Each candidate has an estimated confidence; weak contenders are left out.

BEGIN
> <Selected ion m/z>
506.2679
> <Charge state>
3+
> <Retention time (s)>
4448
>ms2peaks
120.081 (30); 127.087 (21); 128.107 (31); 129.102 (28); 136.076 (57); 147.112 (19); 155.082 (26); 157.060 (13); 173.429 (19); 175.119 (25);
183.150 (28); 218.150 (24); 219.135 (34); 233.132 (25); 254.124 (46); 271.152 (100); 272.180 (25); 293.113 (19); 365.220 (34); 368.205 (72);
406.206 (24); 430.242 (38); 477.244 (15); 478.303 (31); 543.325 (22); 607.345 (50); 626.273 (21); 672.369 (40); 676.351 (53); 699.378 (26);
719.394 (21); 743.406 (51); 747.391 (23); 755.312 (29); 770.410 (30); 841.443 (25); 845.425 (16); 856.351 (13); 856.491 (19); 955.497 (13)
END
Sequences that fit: {"NRPPPNAYELFAK": 0.99}
Modified residues: none
Calculated mass: 1515.7834 Da
Precursor mass error: -1.0 ppm
Share of listed intensity explained: 60%
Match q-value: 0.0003
Taxon: Homo sapiens
Measured neutral mass: 1515.782 Da
Specificity: one end was not made by the enzyme
Order not fixed by the main ion series: N1-R2
Fragment annotation: 147.112 -> y1 | 218.150 -> y2 | 365.220 -> y3 | 478.303 -> y4 | 607.345 -> y5 | 770.410 -> y6 | 841.443 -> y7 | 955.497 -> y8 | 271.152 -> b2 | 368.205 -> b3 | 233.132 -> b4²⁺ | 676.351 -> b6 | 747.391 -> b7 | 129.102 -> y1-H2O | 254.124 -> b2-NH3 | 719.394 -> a7 | 293.113 -> internal YE | 406.206 -> internal PPPN | 477.244 -> internal PPPNA | 120.081 -> imm. F | 136.076 -> imm. Y

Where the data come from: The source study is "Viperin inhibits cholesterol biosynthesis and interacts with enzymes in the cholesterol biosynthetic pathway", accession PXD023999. The biological source of the sample is Homo sapiens. Sample conditions: strain: HEK293T; material: cells; genotype: 3x-FLAG-viperin overexpression; treatment: anti-FLAG pull-down; extract: anti-FLAG immunoprecipitation. The protein sample was treated with trypsin for digestion. Instrument and fragmentation method: Orbitrap Fusion, HCD.